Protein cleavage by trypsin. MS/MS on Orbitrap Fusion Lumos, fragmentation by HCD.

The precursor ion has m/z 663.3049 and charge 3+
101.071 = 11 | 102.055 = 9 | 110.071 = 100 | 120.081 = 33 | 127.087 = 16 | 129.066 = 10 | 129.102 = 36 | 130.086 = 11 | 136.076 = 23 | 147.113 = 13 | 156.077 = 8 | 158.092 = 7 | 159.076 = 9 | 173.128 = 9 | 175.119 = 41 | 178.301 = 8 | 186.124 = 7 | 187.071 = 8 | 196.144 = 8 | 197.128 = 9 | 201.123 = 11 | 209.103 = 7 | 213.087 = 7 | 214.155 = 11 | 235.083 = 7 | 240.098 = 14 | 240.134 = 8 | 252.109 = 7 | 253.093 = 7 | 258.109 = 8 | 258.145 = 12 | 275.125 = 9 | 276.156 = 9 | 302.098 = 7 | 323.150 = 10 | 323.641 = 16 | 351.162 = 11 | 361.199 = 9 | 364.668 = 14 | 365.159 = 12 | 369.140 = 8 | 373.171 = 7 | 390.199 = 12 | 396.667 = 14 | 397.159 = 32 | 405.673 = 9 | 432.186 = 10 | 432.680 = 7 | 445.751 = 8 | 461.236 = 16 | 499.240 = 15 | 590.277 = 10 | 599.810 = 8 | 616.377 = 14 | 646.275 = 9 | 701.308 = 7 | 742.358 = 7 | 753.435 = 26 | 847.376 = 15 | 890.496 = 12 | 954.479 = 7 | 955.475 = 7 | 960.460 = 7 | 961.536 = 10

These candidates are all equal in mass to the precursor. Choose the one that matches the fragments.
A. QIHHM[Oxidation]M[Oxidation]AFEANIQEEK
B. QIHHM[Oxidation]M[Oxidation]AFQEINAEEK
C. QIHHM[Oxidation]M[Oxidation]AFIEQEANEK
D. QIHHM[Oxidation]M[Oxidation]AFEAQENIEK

QIHHM[Oxidation]M[Oxidation]AFIEQEANEK, option C.

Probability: 0.99
Explained peaks: H immonium (110.071), y1-H2O (129.102), F immonium (120.081), b6-NH3++ (397.159), b5-NH3++ (323.641), y4 (461.236), b4-NH3 (499.240), y7 (847.376), internal-EQ-H2O (240.098), b6-H2O++ (396.667), y1 (147.113), y3 (390.199), y2-H2O (258.145), y1-NH3 (130.086), a1 (101.071), a2 (214.155), y6-NH3++ (351.162), y5 (590.277), b5-H2O++ (323.150), b7-H2O++ (432.186), E immonium (102.055), b5-NH3 (646.275), internal-HH (275.125), b6++ (405.673), y2 (276.156), b3-H2O (361.199), internal-EQ (258.109), y3-NH3 (373.171), y6-NH3 (701.308), y8 (960.460), b7-NH3++ (432.680)